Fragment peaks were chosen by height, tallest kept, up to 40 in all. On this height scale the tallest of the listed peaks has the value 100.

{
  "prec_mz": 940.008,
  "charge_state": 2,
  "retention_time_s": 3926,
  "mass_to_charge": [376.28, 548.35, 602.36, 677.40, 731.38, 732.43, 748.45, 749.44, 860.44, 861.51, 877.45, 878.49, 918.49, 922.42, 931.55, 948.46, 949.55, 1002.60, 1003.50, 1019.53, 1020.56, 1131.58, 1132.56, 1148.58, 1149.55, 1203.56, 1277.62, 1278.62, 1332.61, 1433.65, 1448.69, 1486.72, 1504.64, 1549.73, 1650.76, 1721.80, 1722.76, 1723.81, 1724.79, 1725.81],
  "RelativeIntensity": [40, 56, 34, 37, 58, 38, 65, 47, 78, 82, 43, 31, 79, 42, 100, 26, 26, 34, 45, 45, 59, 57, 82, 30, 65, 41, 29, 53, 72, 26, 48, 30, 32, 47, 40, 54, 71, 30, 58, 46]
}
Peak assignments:
376.28  y1 +K(+229.16)
548.35  y3 +TA
677.40  y4 +E
748.45  y5 +A
877.45  y6 +E
948.46  y7 +A
1019.53  y8 +A
1148.58  y9 +E
1277.62  y10 +E
602.36  b4
731.38  b5 +E
860.44  b6 +E
1002.60  b8 +AA
1131.58  b9 +E
878.49  y6 isotope
Best match: (+229.16)-TTGLEEAAEAETAK(+229.16)
Estimated probability: 0.99
Modifications: a TMT 6/10/11-plex tag on the N-terminus and a TMT 6/10/11-plex tag on K14 | Formula: C74[13C]8H137N17[15N]2O30 | Matched intensity: 34% | Cleavages seen: 9 of 13 | Species: Homo sapiens | Observed mass: 1878.001 Da | Order not fixed by the main ion series: T1-L4, T12-A13

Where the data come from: Sample source (organism): Homo sapiens. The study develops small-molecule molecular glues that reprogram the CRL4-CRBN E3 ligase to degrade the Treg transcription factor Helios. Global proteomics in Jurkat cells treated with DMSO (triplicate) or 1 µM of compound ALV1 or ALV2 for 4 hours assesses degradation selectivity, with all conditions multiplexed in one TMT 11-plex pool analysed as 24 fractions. Sample conditions: run type: fraction series; strain: Jurkat; material: cells; health: T-cell acute lymphoblastic leukemia cell line; time: 4 hours; tmt channels: vehicle (DMSO) x3, ALV1 1 µM, ALV2 1 µM; fraction: 4. The enzyme used for digestion was trypsin. Peptides were fragmented with CID and the spectra were recorded on Orbitrap Fusion Lumos. Fragment masses are of low resolution, good to about 0.5 m/z.